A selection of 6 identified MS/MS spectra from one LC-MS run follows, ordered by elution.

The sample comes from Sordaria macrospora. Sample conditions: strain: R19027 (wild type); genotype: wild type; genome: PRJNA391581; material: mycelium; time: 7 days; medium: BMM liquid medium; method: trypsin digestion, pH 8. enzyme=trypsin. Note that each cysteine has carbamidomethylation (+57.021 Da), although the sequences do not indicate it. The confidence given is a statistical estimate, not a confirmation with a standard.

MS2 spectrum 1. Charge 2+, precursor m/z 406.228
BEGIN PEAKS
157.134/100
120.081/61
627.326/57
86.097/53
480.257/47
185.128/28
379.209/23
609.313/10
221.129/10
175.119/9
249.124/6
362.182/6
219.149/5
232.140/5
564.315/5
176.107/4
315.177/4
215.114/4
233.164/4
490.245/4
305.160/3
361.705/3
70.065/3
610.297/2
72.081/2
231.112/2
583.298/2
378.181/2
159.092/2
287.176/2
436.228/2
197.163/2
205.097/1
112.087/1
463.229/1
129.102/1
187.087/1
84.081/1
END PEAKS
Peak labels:
m/z 175.119: y1
m/z 232.140: y2
m/z 379.209: y3
m/z 480.257: y4
m/z 627.326: y5
m/z 185.128: b2
m/z 215.114: y2-NH3
m/z 362.182: y3-NH3
m/z 463.229: y4-NH3
m/z 609.313: y5-H2O
m/z 610.297: y5-NH3
m/z 305.160: y5-H2O^2
m/z 361.705: y6-H2O^2
m/z 157.134: a2
m/z 205.097: int. FG
m/z 221.129: int. FT-CO
m/z 231.112: int. FT-H2O
m/z 249.124: int. FT
m/z 86.097: immonium L/I
m/z 112.087: immonium R-NH3
m/z 120.081: immonium F
Hits: {"ALFTFGR": "firm"}

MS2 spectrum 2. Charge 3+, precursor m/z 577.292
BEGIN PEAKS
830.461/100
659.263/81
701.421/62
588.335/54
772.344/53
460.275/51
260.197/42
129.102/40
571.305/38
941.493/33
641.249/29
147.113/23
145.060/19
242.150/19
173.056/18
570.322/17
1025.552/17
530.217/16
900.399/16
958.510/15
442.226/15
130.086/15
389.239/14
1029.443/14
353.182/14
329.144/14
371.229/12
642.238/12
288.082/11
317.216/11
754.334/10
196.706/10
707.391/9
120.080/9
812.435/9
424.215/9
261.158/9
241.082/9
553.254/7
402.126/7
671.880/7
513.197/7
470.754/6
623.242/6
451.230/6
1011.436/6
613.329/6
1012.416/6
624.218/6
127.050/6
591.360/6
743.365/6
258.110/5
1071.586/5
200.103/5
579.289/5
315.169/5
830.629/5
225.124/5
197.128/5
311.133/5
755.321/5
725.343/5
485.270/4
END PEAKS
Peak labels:
m/z 147.113: y1
m/z 260.197: y2
m/z 389.239: y3
m/z 460.275: y4
m/z 588.335: y5
m/z 701.421: y6
m/z 830.461: y7
m/z 958.510: y8
m/z 173.056: b2
m/z 288.082: b3
m/z 402.126: b4
m/z 530.217: b5
m/z 659.263: b6
m/z 772.344: b7
m/z 900.399: b8
m/z 1029.443: b9
m/z 129.102: y1-H2O
m/z 130.086: y1-NH3
m/z 371.229: y3-H2O
m/z 570.322: y5-H2O
m/z 571.305: y5-NH3
m/z 941.493: y8-NH3
m/z 470.754: y8-H2O^2
m/z 513.197: b5-NH3
m/z 641.249: b6-H2O
m/z 642.238: b6-NH3
m/z 754.334: b7-H2O
m/z 755.321: b7-NH3
m/z 1011.436: b9-H2O
m/z 1012.416: b9-NH3
m/z 145.060: a2
m/z 200.103: int. QA
m/z 242.150: int. IQ
m/z 258.110: int. QE
m/z 311.133: int. QAE-H2O
m/z 329.144: int. QAE
m/z 442.226: int. ELQA
m/z 485.270: int. NKEI
Hits: {"DGDNKEIQELQAELK": "firm"}

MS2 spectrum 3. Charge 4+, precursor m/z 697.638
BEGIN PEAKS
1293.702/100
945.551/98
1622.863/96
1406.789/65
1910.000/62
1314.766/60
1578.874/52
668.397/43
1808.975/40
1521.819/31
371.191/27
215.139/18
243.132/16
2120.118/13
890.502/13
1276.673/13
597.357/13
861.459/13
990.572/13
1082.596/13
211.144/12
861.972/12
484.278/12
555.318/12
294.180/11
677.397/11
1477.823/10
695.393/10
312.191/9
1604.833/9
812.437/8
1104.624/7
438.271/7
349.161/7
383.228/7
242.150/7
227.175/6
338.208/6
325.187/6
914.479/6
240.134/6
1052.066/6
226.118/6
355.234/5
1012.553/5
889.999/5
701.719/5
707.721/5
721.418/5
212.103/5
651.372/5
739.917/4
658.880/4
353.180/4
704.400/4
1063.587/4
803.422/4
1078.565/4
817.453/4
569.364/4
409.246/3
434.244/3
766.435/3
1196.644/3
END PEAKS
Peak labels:
m/z 294.180: y2
m/z 945.551: y8
m/z 1082.596: y9
m/z 1196.644: y10
m/z 1293.702: y11
m/z 1406.789: y12
m/z 1521.819: y13
m/z 1622.863: y14
m/z 861.459: y15^2
m/z 1808.975: y16
m/z 1910.000: y17
m/z 2120.118: y19
m/z 243.132: b2
m/z 371.191: b3
m/z 484.278: b4
m/z 597.357: b5
m/z 668.397: b6
m/z 1276.673: y11-NH3
m/z 695.393: y12-NH3^2
m/z 1604.833: y14-H2O
m/z 803.422: y14-NH3^2
m/z 1052.066: y19-NH3^2
m/z 353.180: b3-H2O
m/z 651.372: b6-NH3
m/z 1477.823: b14-NH3
m/z 1012.553: b19-NH3^2
m/z 215.139: a2
m/z 569.364: a5
m/z 211.144: int. PL
m/z 212.103: int. PN
m/z 227.175: int. LL
m/z 242.150: int. QL
m/z 312.191: int. PLT
m/z 325.187: int. LPN
m/z 349.161: int. PNH
m/z 355.234: int. QLL
m/z 383.228: int. APLT
Hits: {"LEQLLAPLTSVTDLPNHPTLSRPFK": "firm"}

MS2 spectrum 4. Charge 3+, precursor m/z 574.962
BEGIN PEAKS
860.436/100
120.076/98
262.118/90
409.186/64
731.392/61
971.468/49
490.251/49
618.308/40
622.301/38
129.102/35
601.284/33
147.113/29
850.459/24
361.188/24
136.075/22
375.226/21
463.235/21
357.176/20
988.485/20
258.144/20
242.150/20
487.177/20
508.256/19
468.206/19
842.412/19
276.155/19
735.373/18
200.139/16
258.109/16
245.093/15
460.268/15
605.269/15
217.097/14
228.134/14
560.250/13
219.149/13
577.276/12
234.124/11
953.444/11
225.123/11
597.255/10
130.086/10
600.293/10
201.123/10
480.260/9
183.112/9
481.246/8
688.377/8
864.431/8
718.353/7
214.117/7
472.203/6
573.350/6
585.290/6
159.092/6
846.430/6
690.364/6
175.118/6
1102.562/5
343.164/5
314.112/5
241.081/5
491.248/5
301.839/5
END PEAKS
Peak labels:
m/z 147.113: y1
m/z 276.155: y2
m/z 375.226: y3
m/z 490.251: y4
m/z 618.308: y5
m/z 731.392: y6
m/z 860.436: y7
m/z 988.485: y8
m/z 262.118: b2
m/z 409.186: b3
m/z 508.256: b4
m/z 622.301: b5
m/z 735.373: b6
m/z 129.102: y1-H2O
m/z 130.086: y1-NH3
m/z 258.144: y2-H2O
m/z 600.293: y5-H2O
m/z 601.284: y5-NH3
m/z 971.468: y8-NH3
m/z 245.093: b2-NH3
m/z 605.269: b5-NH3
m/z 718.353: b6-NH3
m/z 234.124: a2
m/z 480.260: a4
m/z 200.139: int. NI-CO
m/z 214.117: int. VN
m/z 228.134: int. NI
m/z 242.150: int. IQ
m/z 258.109: int. QE
m/z 343.164: int. QDV
m/z 357.176: int. LQD
m/z 361.188: int. NFV
m/z 472.203: int. QDVE
Hits: {"FNFVNIQELQDVEK": "firm"}

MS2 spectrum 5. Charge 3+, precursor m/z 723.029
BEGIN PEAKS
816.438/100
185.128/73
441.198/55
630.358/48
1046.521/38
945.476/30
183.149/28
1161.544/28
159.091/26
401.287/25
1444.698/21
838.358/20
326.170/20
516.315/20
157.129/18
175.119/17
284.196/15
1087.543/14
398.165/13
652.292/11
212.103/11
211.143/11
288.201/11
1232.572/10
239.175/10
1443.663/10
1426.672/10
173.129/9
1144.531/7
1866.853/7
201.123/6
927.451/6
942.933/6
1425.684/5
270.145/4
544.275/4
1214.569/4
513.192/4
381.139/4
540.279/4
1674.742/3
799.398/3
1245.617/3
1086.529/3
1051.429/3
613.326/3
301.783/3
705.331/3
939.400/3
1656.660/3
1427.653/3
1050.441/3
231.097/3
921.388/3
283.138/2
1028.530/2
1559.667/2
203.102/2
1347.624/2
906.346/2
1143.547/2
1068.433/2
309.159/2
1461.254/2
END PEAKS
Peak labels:
m/z 175.119: y1
m/z 288.201: y2
m/z 401.287: y3
m/z 516.315: y4
m/z 630.358: y5
m/z 816.438: y6
m/z 945.476: y7
m/z 1046.521: y8
m/z 1161.544: y9
m/z 1232.572: y10
m/z 1443.663: y12
m/z 185.128: b2
m/z 284.196: b3
m/z 613.326: y5-NH3
m/z 799.398: y6-NH3
m/z 927.451: y7-H2O
m/z 1028.530: y8-H2O
m/z 1143.547: y9-H2O
m/z 1144.531: y9-NH3
m/z 1214.569: y10-H2O
m/z 1425.684: y12-H2O
m/z 1426.672: y12-NH3
m/z 1866.853: y16-NH3
m/z 183.149: int. PI-CO
m/z 203.102: int. TE-CO
m/z 211.143: int. PI
m/z 212.103: int. PN
m/z 231.097: int. TE
m/z 283.138: int. PNA
m/z 326.170: int. PID
m/z 398.165: int. DPNA
m/z 441.198: int. PIDD
m/z 652.292: int. PIDDPN
m/z 159.091: immonium W
Hits: {"IAVPIDDPNADTEWNDILR": "firm"}

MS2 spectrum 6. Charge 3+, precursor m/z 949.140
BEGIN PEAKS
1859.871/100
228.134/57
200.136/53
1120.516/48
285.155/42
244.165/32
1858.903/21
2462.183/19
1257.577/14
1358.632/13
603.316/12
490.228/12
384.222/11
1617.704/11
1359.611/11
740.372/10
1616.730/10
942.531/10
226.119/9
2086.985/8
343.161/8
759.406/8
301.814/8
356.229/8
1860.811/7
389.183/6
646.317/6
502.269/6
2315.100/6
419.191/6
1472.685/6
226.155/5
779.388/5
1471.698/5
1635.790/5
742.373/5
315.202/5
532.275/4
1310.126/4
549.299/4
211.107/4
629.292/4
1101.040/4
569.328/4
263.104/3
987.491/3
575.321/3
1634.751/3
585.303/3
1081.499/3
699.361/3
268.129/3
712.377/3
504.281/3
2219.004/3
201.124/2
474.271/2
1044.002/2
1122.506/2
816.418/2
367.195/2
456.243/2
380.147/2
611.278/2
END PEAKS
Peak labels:
m/z 244.165: y2
m/z 315.202: y3
m/z 549.299: y5
m/z 779.388: y7
m/z 1120.516: y10
m/z 1257.577: y11
m/z 629.292: y11^2
m/z 1358.632: y12
m/z 1471.698: y13
m/z 1634.751: y14
m/z 1859.871: y16
m/z 2086.985: y18
m/z 1044.002: y18^2
m/z 2315.100: y20
m/z 2462.183: y21
m/z 228.134: b2
m/z 285.155: b3
m/z 384.222: b4
m/z 646.317: b6
m/z 759.406: b7
m/z 226.155: y2-H2O
m/z 532.275: y5-NH3
m/z 1616.730: y14-H2O
m/z 211.107: b2-NH3
m/z 268.129: b3-NH3
m/z 367.195: b4-NH3
m/z 742.373: b7-NH3
m/z 200.136: a2
m/z 356.229: a4
m/z 226.119: int. PQ
m/z 263.104: int. FD
m/z 343.161: int. DIN
m/z 389.183: int. PQY
m/z 419.191: int. GVFD
m/z 456.243: int. DINI
m/z 490.228: int. FDIN
m/z 603.316: int. PQYIT
m/z 740.372: int. PQYITH
Hits: {"NIGVFDINIPQYITHPEDTESFAPK": "firm"}